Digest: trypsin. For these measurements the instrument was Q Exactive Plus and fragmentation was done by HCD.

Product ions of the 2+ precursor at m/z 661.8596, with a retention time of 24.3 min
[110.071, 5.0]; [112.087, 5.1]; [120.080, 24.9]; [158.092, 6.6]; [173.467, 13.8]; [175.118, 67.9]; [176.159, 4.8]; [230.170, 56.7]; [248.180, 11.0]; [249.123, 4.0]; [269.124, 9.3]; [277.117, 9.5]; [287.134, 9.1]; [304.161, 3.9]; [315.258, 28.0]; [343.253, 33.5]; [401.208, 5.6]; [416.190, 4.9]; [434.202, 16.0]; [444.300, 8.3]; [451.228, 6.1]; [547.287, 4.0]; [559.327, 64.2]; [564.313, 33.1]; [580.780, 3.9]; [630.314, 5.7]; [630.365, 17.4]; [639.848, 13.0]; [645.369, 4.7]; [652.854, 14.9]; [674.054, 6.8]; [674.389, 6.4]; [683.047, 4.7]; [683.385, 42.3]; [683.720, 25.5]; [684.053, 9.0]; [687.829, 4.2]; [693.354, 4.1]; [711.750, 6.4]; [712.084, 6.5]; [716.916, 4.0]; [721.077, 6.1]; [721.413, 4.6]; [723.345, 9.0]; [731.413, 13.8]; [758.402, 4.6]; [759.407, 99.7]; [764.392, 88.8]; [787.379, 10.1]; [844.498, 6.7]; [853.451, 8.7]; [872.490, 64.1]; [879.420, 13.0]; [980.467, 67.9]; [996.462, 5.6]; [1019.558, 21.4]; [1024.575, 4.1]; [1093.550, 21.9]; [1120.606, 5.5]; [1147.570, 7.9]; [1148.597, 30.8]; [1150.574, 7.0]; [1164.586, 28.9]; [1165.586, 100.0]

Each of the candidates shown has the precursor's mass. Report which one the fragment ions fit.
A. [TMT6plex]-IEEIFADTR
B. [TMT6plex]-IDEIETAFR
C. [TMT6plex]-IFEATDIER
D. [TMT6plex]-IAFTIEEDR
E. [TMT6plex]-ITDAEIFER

[TMT6plex]-ITDAEIFER, choice E. The b and y ion matches total 4 for A, 4 for B, 6 for C, 4 for D and 16 for E.

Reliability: very strong
Peak annotations: 112.087 Imm-R-NH3 | 120.080 Imm-F | 158.092 y1-NH3 | 175.118 y1 | 230.170 intact tag | 249.123 int. FE-CO | 277.117 int. FE | 287.134 y2-NH3 | 304.161 y2 | 315.258 a1 | 343.253 b1 | 434.202 y3-NH3 | 444.300 b2 | 451.228 y3 | 547.287 y4-NH3 | 559.327 b3 | 564.313 y4 | 630.365 b4 | 652.854 parent-H2O++ | 693.354 y5 | 731.413 a5 | 759.407 b5 | 764.392 y6 | 844.498 a6 | 872.490 b6 | 879.420 y7 | 980.467 y8 | 1019.558 b7 | 1120.606 a8 | 1148.597 b8